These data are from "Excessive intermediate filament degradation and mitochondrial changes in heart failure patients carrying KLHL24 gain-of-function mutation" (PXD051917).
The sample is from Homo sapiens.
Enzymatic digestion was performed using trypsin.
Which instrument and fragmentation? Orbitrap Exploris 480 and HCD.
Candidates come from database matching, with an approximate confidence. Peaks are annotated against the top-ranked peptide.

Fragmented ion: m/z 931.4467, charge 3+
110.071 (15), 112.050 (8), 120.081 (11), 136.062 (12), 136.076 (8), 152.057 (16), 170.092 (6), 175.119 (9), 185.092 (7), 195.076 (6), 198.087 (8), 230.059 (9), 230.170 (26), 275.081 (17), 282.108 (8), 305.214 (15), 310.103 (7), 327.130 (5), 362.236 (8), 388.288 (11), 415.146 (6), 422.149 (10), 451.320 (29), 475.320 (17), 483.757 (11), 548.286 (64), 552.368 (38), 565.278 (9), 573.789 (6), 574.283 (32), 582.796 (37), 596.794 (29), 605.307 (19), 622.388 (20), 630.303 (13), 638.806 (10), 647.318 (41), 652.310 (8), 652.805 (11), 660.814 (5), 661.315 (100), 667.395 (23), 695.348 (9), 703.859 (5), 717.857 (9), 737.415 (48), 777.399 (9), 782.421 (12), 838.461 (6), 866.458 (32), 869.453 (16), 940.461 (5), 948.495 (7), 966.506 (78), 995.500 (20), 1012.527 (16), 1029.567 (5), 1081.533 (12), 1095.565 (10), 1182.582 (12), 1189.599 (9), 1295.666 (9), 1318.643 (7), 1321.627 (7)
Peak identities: {"y1": 175.119, "y9": 1029.567, "y10": 1189.599, "y11": 1318.643, "b2": 275.081, "b3": 422.149, "y16-H2O++": 1095.565, "imm. F": 120.081, "imm. Y": 136.076, "tag ion": 305.214}
Peptide: C(cam)NFYDNK(tmtpro)DLEC(cam)VTNLQEVAR
Confidence in the match: more likely than not
Precursor neutral mass: 2791.318 Da